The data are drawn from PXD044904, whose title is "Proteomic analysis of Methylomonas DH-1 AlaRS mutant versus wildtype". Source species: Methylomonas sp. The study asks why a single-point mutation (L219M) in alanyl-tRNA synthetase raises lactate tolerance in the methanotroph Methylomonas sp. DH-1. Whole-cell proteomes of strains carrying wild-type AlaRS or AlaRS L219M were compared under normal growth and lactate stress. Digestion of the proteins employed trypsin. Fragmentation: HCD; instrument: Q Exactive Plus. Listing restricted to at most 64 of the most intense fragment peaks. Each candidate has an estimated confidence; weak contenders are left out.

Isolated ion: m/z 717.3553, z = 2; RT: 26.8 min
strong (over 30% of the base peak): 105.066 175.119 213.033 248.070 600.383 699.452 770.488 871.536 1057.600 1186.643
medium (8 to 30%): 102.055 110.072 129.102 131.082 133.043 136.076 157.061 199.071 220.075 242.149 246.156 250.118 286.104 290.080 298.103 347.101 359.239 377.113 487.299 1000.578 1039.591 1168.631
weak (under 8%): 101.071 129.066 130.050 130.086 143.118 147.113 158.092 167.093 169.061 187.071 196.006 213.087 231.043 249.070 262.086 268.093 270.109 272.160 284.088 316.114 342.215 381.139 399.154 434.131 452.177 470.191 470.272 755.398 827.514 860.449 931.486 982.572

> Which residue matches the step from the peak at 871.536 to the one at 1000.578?
Peak-to-peak difference 129.042; matches glutamate (E), residue mass 129.043.

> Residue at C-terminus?
Arginine (R).

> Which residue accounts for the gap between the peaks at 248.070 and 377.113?
Gap of 129.043 observed, consistent with residue mass 129.043 for glutamate (E).

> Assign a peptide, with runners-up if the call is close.
1. SC[Carbamidomethyl]EGETAVLQLAR - 99%

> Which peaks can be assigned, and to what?
| m/z | ion |
|---|---|
| 175.119 | y1+ |
| 246.156 | y2+ |
| 359.239 | y3+ |
| 487.299 | y4+ |
| 600.383 | y5+ |
| 699.452 | y6+ |
| 770.488 | y7+ |
| 871.536 | y8+ |
| 1000.578 | y9+ |
| 1057.600 | y10+ |
| 1186.643 | y11+ |
| 248.070 | b2+ |
| 377.113 | b3+ |
| 434.131 | b4+ |
| 158.092 | y1-NH3+ |
| 342.215 | y3-NH3+ |
| 470.272 | y4-NH3+ |
| 982.572 | y9-H2O+ |
| 1039.591 | y10-H2O+ |
| 1168.631 | y11-H2O+ |
| 220.075 | a2+ |
| 169.061 | internal EG-H2O |
| 187.071 | internal EG |
| 242.149 | internal LQ |
| 262.086 | internal C[Carbamidomethyl]E-CO |
| 272.160 | internal TAV |
| 290.080 | internal C[Carbamidomethyl]E |
| 298.103 | internal EGE-H2O |
| 316.114 | internal EGE |
| 347.101 | internal C[Carbamidomethyl]EG |
| 101.071 | imm. Q |
| 102.055 | imm. E |
| 133.043 | imm. C(cam) |

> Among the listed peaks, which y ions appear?
y1, y2, y3, y4, y5, y6, y7, y8, y9, y10 and y11.

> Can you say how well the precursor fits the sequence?
Computed m/z 717.3563, giving -1.4 ppm error.

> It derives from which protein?
Phosphate starvation-inducible protein PhoH (A1356_13890, A0A177P7G4, Methylomonas koyamae), residues 234 to 246.

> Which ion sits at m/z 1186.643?
At m/z 1186.643: y11+, corresponding to the last 11 residues (EGETAVLQLAR), charge 1+.